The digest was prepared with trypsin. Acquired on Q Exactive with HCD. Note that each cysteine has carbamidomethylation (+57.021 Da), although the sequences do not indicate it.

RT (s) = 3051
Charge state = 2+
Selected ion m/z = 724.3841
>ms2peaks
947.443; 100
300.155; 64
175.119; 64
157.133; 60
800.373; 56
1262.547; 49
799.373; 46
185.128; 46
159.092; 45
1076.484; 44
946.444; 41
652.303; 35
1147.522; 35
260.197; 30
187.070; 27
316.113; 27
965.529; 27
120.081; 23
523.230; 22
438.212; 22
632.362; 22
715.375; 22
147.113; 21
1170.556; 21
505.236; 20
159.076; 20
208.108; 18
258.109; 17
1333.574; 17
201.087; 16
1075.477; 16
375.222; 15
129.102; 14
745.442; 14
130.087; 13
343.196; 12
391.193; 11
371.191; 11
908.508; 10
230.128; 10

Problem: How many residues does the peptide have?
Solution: It contains 13 residues.

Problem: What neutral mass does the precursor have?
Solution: The m/z less the proton mass (1.00728), all multiplied by 2, is 1446.754 Da.

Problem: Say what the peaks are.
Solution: 147.113 = y1 +K | 260.197 = y2 +L | 375.222 = y3 +D | 632.362 = y6 +SAV | 745.442 = y7 +I | 908.508 = y8 +Y | 965.529 = y9 +G | 129.102 = y1-H2O | 130.087 = y1-NH3 | 208.108 = b2-H2O | 523.230 = b5-NH3 | 799.373 = b7-NH3 | 1170.556 = b11-H2O | 715.375 = precursor-H2O 2+ | 159.092 = imm(W)

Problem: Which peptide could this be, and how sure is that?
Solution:
  QPAWGYISAVDLK (0.99)

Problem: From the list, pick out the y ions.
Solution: y1, y2, y3, y6, y7, y8 and y9.

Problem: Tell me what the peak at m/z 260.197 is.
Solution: mz=260.197; ion=y2; description=the last 2 residues (LK), charge 1+

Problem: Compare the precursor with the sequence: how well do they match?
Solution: Calculation gives m/z 724.3826, hence an error of +2.0 ppm.